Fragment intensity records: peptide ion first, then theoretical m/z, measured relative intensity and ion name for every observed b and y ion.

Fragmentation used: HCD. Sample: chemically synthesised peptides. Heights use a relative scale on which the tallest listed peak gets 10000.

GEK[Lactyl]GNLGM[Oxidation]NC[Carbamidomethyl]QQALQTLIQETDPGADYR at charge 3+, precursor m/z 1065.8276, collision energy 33
(175.119 1216) y(1) | (338.182 4673) y(2) | (387.187 914) b(3) | (397.177 337) y(7) 2+ | (444.209 330) b(4) | (453.209 271) y(3) |
(671.336 811) b(6) | (678.321 10000) y(6) | (738.814 311) b(13) 2+ | (793.348 392) y(7) | (894.395 489) y(8) | (1023.438 851) y(9) |
(1151.496 1215) y(10) | (1264.580 991) y(11) | (1478.712 369) y(13)

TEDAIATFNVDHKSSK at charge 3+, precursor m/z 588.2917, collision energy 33
(147.113 9844) y(1) | (231.098 1210) b(2) | (234.145 6353) y(2) | (321.177 10000) y(3) | (346.124 610) b(3) | (417.162 868) b(4) |
(530.246 937) b(5) | (601.283 561) b(6) | (702.330 794) b(7) | (831.410 529) y(15) 2+

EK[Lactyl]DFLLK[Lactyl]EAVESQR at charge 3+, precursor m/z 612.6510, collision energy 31
(175.119 1897) y(1) | (303.178 647) y(2) | (309.664 203) y(5) 2+ | (330.166 3120) b(2) | (353.176 68) b(5) 2+ | (390.210 3230) y(3) |
(409.704 27) y(7) 2+ | (445.193 938) b(3) | (509.776 1126) b(7) 2+ | (519.252 5752) y(4) | (574.298 225) b(8) 2+ | (592.261 986) b(4) |
(609.816 53) b(9) 2+ | (618.321 5283) y(5) | (659.350 262) b(10) 2+ | (689.358 5884) y(6) | (705.345 2010) b(5) | (818.400 10000) y(7) |
(1018.516 1753) y(8) | (1131.600 53) y(9) | (1147.588 80) b(8) | (1218.625 216) b(9)

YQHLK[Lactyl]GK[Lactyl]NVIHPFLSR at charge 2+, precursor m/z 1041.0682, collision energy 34
(175.119 5273) y(1) | (262.151 1519) y(2) | (292.129 673) b(2) | (429.188 7510) b(3) | (522.303 1116) y(4) | (542.272 1741) b(4) |
(619.356 9673) y(5) | (742.388 3445) b(5) | (756.415 6069) y(6) | (770.436 755) y(12) 2+ | (826.978 699) y(13) 2+ | (869.499 2098) y(7) |
(895.507 3931) y(14) 2+ | (968.568 836) y(8) | (999.526 1215) b(7) | (1082.611 2654) y(9) | (1113.569 1794) b(8) | (1212.637 2070) b(9) |
(1282.727 1044) y(10) | (1325.721 1920) b(10) | (1339.748 10000) y(11) | (1462.780 1600) b(11) | (1539.864 6621) y(12) | (1652.948 3772) y(13) |
(1790.007 1091) y(14)

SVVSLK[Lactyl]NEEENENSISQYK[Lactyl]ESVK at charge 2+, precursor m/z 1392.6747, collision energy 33
(187.108 4189) b(2) | (462.256 4412) y(4) | (486.292 2200) b(5) | (662.372 5127) y(5) | (742.367 2264) y(12) 2+ | (825.435 4233) y(6) |
(953.494 2905) y(7) | (1040.526 10000) y(8) | (1354.685 3193) y(11)

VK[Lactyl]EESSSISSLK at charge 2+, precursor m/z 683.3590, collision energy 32
(147.113 730) y(1) | (260.197 576) y(2) | (300.192 8535) b(2) | (347.229 737) y(3) | (404.724 68) y(8) 2+ | (429.234 1831) b(3) |
(434.261 2415) y(4) | (510.248 25) b(9) 2+ | (547.345 369) y(5) | (553.764 80) b(10) 2+ | (558.277 492) b(4) | (633.825 2551) y(11) 2+ |
(634.377 623) y(6) | (645.309 179) b(5) | (721.409 990) y(7) | (732.341 19) b(6) | (808.441 2766) y(8) | (819.373 139) b(7) |
(932.457 30) b(8) | (937.484 3423) y(9) | (1066.526 10000) y(10) | (1266.642 793) y(11)

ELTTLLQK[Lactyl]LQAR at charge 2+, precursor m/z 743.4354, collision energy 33
(175.119 1687) y(1) | (243.134 1892) b(2) | (246.156 1355) y(2) | (344.182 620) b(3) | (374.215 2524) y(3) | (445.229 374) b(4) |
(464.782 225) y(7) 2+ | (487.299 2786) y(4) | (558.313 446) b(5) | (687.415 3838) y(5) | (799.456 304) b(7) | (815.473 7607) y(6) |
(928.557 10000) y(7) | (1041.641 4163) y(8) | (1142.689 3040) y(9) | (1243.737 2534) y(10)

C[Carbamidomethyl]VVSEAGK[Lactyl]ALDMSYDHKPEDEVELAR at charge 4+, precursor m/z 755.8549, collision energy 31
(175.119 1404) y(1) | (246.156 195) y(2) | (359.240 1288) y(3) | (416.214 96) y(7) 2+ | (487.734 32) b(9) 2+ | (488.283 570) y(4) |
(529.262 1005) y(9) 2+ | (563.269 406) y(14) 3+ | (575.249 139) b(5) | (587.351 909) y(5) | (593.309 1083) y(10) 2+ | (645.291 94) y(16) 3+ |
(661.839 2612) y(11) 2+ | (682.986 667) y(17) 3+ | (703.308 1226) b(7) | (706.665 467) y(18) 3+ | (716.394 2360) y(6) | (719.352 544) y(12) 2+ |
(773.370 202) y(19) 3+ | (792.358 94) b(14) 2+ | (792.378 1287) y(20) 3+ | (800.884 697) y(13) 2+ | (816.057 1604) y(21) 3+ | (831.421 689) y(7) |
(844.400 3477) y(14) 2+ | (849.871 117) b(15) 2+ | (859.071 187) y(22) 3+ | (888.082 1780) y(23) 3+ | (903.424 176) b(8) | (909.920 4138) y(15) 2+ |
(918.401 108) b(16) 2+ | (921.104 798) y(24) 3+ | (960.463 133) y(8) | (967.433 6216) y(16) 2+ | (1023.975 5679) y(17) 2+ | (1057.516 7998) y(9) |
(1059.494 10000) y(18) 2+ | (1087.545 112) b(10) | (1159.552 880) y(19) 2+ | (1185.611 1022) y(10) | (1188.063 2661) y(20) 2+ | (1223.581 1544) y(21) 2+ |
(1288.103 481) y(22) 2+ | (1322.670 897) y(11) | (1331.619 288) y(23) 2+ | (1333.613 69) b(12) | (1437.697 71) y(12) | (1818.833 162) y(15)

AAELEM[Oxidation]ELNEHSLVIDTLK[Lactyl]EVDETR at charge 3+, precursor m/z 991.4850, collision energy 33
(143.081 6348) b(2) | (175.119 4062) y(1) | (272.124 7202) b(3) | (276.167 4167) y(2) | (385.208 2050) b(4) | (405.209 3035) y(3) |
(520.236 3064) y(4) | (619.305 3152) y(5) | (748.347 7676) y(6) | (948.463 10000) y(7) | (1035.521 987) y(17) 2+ | (1061.547 3262) y(8) |
(1162.595 4485) y(9) | (1277.622 7593) y(10) | (1294.623 1091) y(21) 2+ | (1390.706 5630) y(11) | (1483.673 930) b(13) | (1489.774 3364) y(12) |
(1602.859 1643) y(13) | (1689.891 1150) y(14)

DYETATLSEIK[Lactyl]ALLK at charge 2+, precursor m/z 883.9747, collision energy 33
(147.113 1565) y(1) | (260.197 1959) y(2) | (279.098 6558) b(2) | (373.281 1608) y(3) | (408.140 3188) b(3) | (444.318 3591) y(4) |
(487.300 51) y(8) 2+ | (509.188 1431) b(4) | (543.842 42) y(9) 2+ | (580.225 646) b(5) | (644.434 3386) y(5) | (681.273 592) b(6) |
(757.518 2330) y(6) | (794.357 154) b(7) | (881.389 126) b(8) | (886.561 2250) y(7) | (973.593 10000) y(8) | (1086.677 4336) y(9) |
(1123.515 60) b(10) | (1187.725 6753) y(10) | (1258.762 3318) y(11) | (1323.631 67) b(11) | (1359.809 2612) y(12) | (1488.852 566) y(13)